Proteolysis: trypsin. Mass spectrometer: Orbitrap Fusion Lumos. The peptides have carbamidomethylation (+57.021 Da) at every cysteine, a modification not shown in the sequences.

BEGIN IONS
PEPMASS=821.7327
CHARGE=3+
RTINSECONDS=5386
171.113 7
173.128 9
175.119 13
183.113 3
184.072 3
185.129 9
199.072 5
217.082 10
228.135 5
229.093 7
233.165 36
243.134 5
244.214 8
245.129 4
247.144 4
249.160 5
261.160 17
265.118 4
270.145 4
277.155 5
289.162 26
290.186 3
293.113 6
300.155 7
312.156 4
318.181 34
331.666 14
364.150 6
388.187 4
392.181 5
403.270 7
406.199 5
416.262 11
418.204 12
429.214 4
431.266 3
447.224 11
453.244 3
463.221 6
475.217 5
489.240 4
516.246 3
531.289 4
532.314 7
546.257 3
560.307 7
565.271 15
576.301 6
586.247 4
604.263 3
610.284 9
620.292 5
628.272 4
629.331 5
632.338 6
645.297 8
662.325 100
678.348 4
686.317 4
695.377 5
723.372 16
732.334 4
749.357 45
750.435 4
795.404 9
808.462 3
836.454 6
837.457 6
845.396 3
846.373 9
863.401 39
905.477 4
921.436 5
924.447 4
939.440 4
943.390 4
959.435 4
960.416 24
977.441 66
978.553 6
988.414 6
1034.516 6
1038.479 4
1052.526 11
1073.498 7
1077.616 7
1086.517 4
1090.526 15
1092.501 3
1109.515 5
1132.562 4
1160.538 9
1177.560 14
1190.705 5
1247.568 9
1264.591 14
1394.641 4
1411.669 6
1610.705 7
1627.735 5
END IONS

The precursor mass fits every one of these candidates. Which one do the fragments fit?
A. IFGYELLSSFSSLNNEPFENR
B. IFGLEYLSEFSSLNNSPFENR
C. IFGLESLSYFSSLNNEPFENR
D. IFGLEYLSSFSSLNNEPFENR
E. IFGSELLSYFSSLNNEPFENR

Best fit: B
For the b and y ions, the match counts are 13 for A, 22 for B, 12 for C, 15 for D and 10 for E.

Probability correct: 99%
Assigned peaks: 662.325 y5 | 977.441 y8 | 749.357 y6 | 863.401 y7 | 233.165 a2 | 318.181 b3 | 289.162 y2 | 960.416 y8-NH3 | 261.160 b2 | 723.372 b6 | 1090.526 y9 | 565.271 y4 | 1264.591 y11 | 1177.560 y10 | 331.666 y5++ | 175.119 y1 | 418.204 y3 | 447.224 int(FGLE) | 1052.526 b9 | 217.082 int(SE) | 1247.568 y11-NH3 | 1160.538 y10-NH3 | 846.373 y7-NH3 | 645.297 y5-NH3 | 171.113 int(GL) | 300.155 int(GLE) | 403.270 a4 | 229.093 int(NN) | 560.307 b5 | 532.314 a5 | 1073.498 y18++ | 1610.705 y14-NH3 | 1034.516 b9-H2O | 364.150 int(SEF) | 293.113 int(EY) | 836.454 b7 | 463.221 int(GLEY) | 1411.669 y12 | 228.135 int(LN) | 1627.735 y14 | 199.072 int(SE-H2O) | 243.134 int(LE) | 695.377 a6 | 406.199 int(LEY) | 277.155 int(YL) | 249.160 int(YL-CO) | 732.334 y6-NH3 | 1394.641 y12-NH3 | 245.129 int(PF) | 265.118 int(EY-CO) | 959.435 y8-H2O | 905.477 b8-H2O | 388.187 int(LEY-H2O) | 845.396 y7-H2O | 431.266 b4 | 808.462 a7 | 290.186 a3